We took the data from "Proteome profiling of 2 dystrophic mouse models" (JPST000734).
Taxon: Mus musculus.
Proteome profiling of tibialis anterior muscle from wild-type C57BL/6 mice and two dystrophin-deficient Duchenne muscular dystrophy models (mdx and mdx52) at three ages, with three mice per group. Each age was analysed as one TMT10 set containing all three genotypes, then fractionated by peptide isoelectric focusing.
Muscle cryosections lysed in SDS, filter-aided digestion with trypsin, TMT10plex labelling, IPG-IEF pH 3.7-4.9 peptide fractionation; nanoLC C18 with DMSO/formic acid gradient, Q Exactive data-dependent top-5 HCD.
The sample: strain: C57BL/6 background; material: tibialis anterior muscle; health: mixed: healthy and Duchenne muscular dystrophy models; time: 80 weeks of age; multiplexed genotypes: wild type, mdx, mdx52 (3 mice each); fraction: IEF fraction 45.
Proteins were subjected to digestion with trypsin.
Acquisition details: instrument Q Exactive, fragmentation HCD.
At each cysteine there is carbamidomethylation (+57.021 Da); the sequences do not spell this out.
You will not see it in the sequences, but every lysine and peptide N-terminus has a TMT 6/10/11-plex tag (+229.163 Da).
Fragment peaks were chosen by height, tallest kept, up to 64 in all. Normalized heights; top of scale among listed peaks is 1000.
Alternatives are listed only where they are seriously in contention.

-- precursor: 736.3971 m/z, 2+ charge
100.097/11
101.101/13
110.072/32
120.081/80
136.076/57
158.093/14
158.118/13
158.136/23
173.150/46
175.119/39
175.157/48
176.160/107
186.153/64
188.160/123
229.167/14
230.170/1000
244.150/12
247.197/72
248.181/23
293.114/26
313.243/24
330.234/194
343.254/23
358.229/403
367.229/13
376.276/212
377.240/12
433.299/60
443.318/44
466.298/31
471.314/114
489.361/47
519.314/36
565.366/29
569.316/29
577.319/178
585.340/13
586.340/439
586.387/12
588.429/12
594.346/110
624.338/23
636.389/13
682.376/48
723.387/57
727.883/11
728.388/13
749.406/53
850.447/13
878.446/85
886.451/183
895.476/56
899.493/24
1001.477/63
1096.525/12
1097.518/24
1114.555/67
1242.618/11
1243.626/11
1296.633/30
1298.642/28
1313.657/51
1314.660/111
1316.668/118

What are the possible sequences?
QLDYEW[+31.9898]K, probable

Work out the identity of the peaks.
y1 at 376.276 | y2 at 594.346 | y3 at 723.387 | y4 at 886.451 | y5 at 1001.477 | y6 at 1114.555 | b1 at 358.229 | b2 at 471.314 | b3 at 586.340 | b4 at 749.406 | b5 at 878.446 | b6 at 1096.525 | y2-NH3 at 577.319 | b3-NH3 at 569.316 | a1 at 330.234 | a2 at 443.318 | a5 at 850.447 | parent-NH3++ at 727.883 | internal-YE at 293.114 | imm(Y) at 136.076 | intact tag at 230.170 | parent-NH3++ isotope at 728.388